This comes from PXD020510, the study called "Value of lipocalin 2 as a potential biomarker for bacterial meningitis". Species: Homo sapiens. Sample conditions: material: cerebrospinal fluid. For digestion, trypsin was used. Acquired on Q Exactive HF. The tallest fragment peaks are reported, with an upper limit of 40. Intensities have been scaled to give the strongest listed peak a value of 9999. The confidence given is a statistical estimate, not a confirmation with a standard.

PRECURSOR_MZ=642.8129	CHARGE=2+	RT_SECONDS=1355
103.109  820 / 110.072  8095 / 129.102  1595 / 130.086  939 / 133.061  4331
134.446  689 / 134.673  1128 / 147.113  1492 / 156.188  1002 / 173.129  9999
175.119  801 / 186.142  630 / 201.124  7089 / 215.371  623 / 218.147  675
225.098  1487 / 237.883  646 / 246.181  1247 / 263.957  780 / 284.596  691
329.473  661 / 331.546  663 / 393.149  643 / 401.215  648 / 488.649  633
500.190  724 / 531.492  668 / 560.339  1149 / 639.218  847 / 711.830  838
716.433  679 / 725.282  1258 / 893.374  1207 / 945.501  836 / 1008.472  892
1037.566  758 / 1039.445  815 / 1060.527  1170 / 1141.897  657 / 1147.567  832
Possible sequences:
#1 HSDGGDGVVSQVK: 99%
PTMs: none | Formula: C52H85N17O21 | Backbone bonds with an ion: 7 of 12 | Cleavage: one end was not made by the enzyme | Residues whose order the peaks leave open: G4-D6, G7-V8, V9-Q11
Fragment matches:
| m/z | ion |
|---|---|
| 110.07 | H immonium |
| 129.10 | y1-H2O |
| 130.09 | y1-NH3 |
| 147.11 | y1 |
| 225.10 | b2 |
| 246.18 | y2 |
| 560.34 | y5 |
| 716.43 | y7 |
| 725.28 | b8 |
| 893.37 | b10-H2O |
| 945.50 | y10 |
| 1039.45 | b11 |
| 1060.53 | y11 |
| 1147.57 | y12 |